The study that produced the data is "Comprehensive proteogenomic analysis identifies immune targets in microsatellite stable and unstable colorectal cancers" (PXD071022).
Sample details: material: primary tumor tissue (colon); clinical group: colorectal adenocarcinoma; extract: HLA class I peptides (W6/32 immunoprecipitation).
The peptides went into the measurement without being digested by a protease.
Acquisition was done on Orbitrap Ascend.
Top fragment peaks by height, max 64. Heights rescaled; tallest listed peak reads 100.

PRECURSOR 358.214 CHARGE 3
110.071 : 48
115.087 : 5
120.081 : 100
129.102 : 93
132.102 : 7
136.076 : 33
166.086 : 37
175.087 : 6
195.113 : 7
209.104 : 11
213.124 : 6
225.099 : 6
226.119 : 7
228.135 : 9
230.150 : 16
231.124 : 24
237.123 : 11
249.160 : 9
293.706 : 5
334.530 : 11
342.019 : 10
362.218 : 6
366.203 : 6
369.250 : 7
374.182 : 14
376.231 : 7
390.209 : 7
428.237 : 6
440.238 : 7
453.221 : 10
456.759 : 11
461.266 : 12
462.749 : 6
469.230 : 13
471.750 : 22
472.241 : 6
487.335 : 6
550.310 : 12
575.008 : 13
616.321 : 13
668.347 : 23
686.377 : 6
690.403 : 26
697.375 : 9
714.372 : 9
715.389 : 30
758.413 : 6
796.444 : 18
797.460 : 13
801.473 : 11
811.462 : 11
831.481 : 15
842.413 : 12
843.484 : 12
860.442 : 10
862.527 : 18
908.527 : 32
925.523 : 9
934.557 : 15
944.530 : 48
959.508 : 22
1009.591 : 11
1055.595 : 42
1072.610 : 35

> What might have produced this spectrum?
KTKVNKHAF
Chance of being right: 99%

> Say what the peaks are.
Imm-F at 120.081 | Imm-H at 110.071 | y8 at 944.530 | y1 at 166.086 | y6 at 715.389 | b2 at 230.150 | y3 at 374.182 | y5 at 616.321 | y7 at 843.484 | y2 at 237.123 | b2-NH3 at 213.124